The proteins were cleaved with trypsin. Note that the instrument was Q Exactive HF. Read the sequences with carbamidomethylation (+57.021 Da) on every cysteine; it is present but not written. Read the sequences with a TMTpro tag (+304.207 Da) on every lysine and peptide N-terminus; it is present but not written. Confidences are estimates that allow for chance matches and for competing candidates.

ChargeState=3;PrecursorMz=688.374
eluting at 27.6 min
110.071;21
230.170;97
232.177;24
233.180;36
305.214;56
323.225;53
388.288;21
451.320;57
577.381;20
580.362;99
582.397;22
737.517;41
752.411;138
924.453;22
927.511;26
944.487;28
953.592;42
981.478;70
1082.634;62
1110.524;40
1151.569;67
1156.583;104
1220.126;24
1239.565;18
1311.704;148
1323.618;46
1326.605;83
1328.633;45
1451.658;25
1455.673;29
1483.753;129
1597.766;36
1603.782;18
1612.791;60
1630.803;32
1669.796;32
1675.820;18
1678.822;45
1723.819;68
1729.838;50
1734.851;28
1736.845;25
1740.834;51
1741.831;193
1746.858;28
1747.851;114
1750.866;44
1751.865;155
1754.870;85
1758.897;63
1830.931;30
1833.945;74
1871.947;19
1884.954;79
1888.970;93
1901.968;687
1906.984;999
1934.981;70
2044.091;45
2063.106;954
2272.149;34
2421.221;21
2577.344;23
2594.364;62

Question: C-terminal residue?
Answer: Lysine (K).

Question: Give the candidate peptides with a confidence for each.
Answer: KSEEGGDGDEK 99%

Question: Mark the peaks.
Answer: y1+ (451.320), y2+ (580.362), y4+ (752.411), y6+ (924.453), y7+ (981.478), y8+ (1110.524), y9+ (1239.565), y10+ (1326.605), b1+ (737.517), b3+ (953.592), b4+ (1082.634), b7+ (1311.704), b9+ (1483.753), b10+ (1612.791), parent+ (2063.106), whole tag (305.214)

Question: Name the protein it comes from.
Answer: Plasma membrane calcium-transporting ATPase 1 (Atp2b1, P11505), residues 337 to 347.